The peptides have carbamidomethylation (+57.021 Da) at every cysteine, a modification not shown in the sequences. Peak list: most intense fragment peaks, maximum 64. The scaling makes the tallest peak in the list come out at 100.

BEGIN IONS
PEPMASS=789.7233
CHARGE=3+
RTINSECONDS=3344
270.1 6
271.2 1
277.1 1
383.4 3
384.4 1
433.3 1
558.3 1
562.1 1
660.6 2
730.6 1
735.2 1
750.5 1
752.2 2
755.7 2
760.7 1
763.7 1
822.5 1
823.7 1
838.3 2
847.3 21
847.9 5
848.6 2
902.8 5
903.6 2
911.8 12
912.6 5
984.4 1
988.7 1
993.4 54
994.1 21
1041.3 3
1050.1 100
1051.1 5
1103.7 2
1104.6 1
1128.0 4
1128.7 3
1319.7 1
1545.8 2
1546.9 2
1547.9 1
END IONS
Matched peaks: y9 = 1103.7; y11 +TD = 1319.7; y13 +PE = 1545.8; y14++ +F = 847.3; y15++ +E = 911.8; y16++ +Y = 993.4; b2 +(fo)-IK = 270.1; b3 +I = 383.4; b3 iso1 = 384.4; y9 iso1 = 1104.6; y13 iso1 = 1546.9
Top hit: (fo)-IKIYEFPETDDEEENKLVK
Conf.: 80%
Alternatives: IK(fo)IYEFPETDDEEENKLVK, probability 10%
Measured neutral mass: 2366.148 Da

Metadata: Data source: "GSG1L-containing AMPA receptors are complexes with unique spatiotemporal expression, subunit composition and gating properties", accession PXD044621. This one is from Rattus norvegicus. The sample: material: brain membranes; extract: affinity purified protein complexes, in-gel tryptic digest. Digestion: trypsin. For these measurements the instrument was LTQ Orbitrap Elite. Fragment m/z values are accurate only to about 0.5.